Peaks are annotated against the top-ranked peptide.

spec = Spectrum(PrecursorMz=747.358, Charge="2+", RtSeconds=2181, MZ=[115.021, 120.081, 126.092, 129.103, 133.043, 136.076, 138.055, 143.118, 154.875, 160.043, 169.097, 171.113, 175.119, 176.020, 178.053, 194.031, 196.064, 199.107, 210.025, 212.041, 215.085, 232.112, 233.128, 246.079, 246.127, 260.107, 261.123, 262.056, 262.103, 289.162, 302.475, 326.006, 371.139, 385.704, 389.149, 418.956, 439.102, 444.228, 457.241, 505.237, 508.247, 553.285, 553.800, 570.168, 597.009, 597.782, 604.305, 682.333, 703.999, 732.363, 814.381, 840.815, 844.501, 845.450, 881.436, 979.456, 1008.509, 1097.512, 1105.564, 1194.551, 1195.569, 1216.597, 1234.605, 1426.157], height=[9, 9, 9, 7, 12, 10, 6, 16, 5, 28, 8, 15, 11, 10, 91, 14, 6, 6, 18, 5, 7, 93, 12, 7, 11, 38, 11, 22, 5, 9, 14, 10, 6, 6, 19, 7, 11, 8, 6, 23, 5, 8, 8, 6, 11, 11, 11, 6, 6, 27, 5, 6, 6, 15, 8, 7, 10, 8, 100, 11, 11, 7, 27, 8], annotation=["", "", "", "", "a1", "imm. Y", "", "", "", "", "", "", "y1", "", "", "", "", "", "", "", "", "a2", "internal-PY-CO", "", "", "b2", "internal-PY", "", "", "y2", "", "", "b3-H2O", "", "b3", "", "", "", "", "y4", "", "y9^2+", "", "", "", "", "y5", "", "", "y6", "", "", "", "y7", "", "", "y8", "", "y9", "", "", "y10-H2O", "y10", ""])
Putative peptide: C[Carbamidomethyl]VEPYIQVSENR
Reliability: 0.99
Other contenders: none
PTMs: carbamidomethylation on C1
Monoisotopic mass: 1492.6980 Da
Share of listed intensity explained: 47%
Organism: Homo sapiens

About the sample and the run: The material is from Homo sapiens. Cleavage enzyme: trypsin. Run on Q Exactive.